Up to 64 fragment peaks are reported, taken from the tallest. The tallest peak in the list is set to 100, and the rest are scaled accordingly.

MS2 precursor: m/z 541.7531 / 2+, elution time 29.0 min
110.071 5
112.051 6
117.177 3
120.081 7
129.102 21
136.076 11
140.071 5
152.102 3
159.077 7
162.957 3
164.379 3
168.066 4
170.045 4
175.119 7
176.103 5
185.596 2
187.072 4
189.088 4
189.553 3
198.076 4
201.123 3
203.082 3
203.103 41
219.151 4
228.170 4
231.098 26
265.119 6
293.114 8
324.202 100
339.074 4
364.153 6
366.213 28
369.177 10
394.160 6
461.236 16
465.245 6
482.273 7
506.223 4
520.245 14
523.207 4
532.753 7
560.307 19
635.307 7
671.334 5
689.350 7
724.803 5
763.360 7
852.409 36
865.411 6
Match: TEYEVKDQA
Chance of being right: 99%
PTMs: none; Chemical formula: C46H71N11O19; Matched intensity: 36%; Organism: Homo sapiens; Measured neutral mass: 1081.492 Da; Order not fixed by the main ion series: T1-E2, K6-D7, Q8-A9
Peak labels: 461.236 [y4], 560.307 [y5], 689.350 [y6], 852.409 [y7], 231.098 [b2], 394.160 [b3], 523.207 [b4], 865.411 [b7], 671.334 [y6-H2O], 203.103 [a2], 532.753 [precursor-H2O²⁺], 136.076 [immonium Y]

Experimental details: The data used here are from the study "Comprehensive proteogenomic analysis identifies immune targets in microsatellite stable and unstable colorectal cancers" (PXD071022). Biological source: Homo sapiens. Sample details: material: primary tumor tissue (colon); clinical group: colorectal adenocarcinoma; extract: HLA class I peptides (W6/32 immunoprecipitation). Note that the peptides were measured with no protease digestion. Source instrument: Orbitrap Ascend.